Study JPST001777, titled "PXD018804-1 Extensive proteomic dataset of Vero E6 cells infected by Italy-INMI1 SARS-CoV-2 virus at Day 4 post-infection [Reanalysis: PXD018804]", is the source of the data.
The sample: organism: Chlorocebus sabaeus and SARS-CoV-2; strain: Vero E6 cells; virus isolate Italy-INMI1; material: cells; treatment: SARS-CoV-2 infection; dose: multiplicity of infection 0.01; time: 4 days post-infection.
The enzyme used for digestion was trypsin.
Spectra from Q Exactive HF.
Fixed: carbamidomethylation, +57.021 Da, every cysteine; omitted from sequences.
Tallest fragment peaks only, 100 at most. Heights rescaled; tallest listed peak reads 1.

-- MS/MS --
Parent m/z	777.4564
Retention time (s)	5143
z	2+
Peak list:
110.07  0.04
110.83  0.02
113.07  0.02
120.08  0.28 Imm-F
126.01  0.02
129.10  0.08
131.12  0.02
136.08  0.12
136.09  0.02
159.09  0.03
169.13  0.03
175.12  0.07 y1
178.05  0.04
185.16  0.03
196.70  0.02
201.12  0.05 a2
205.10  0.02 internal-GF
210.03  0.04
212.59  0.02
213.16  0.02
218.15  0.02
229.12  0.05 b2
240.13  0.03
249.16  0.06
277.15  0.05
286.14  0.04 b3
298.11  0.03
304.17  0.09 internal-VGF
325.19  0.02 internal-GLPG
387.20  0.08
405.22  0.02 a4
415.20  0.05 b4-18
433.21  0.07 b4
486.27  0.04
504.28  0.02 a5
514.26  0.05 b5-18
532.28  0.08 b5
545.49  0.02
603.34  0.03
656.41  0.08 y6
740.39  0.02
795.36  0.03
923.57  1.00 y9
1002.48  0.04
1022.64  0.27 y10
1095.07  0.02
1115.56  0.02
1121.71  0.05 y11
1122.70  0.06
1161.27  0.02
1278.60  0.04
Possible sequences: {"EVGFVVPGLPGTILR": "very strong"}
Theoretical neutral mass: 1552.8977 Da; Precursor mass error: +0.3 ppm; Share of listed intensity explained: 66%; Bond coverage: 7 of 14; Measured neutral mass: 1552.898 Da; Stretches of unproven order: E1-V2, P7-L9, P10-L14